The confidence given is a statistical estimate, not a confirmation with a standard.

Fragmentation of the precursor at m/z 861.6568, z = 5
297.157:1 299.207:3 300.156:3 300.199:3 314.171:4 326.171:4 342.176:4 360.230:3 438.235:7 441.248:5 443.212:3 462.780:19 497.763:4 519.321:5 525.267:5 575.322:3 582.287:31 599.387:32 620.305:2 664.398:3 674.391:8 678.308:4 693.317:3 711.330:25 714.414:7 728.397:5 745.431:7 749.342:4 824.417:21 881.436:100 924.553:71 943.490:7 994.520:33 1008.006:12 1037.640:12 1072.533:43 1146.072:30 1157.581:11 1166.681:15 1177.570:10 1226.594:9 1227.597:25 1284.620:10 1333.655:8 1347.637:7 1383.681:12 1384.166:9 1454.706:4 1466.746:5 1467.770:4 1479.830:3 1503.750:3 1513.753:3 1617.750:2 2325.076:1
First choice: IFVGGLNPEATEEKIREYFGQFGEIEAIELPIDPKLNK
Confidence in the match: tentative
Measured neutral mass: 4303.248 Da
Peak annotations: y8 924.553; y5 599.387; y8^2 462.780; y10 1166.681; y9 1037.640; y6 714.414; y9^2 519.321; IEA internal 314.171; GGLN internal 342.176; PID internal 326.171; y10-NH3^2 575.322; b3 360.230; y5^2 300.199; EIEA internal 443.212; y13 1479.830; GEI internal 300.156

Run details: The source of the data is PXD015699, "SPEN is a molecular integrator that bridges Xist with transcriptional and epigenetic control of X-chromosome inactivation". organism=Mus musculus. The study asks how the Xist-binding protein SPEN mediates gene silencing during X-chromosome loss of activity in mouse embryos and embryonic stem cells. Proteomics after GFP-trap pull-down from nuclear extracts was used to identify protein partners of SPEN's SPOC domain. Recorded for this sample: material: nuclear extract; extract: GFP-trap immunoprecipitate. The proteins were cleaved with trypsin. Fragmentation: HCD; instrument: Q Exactive HF-X.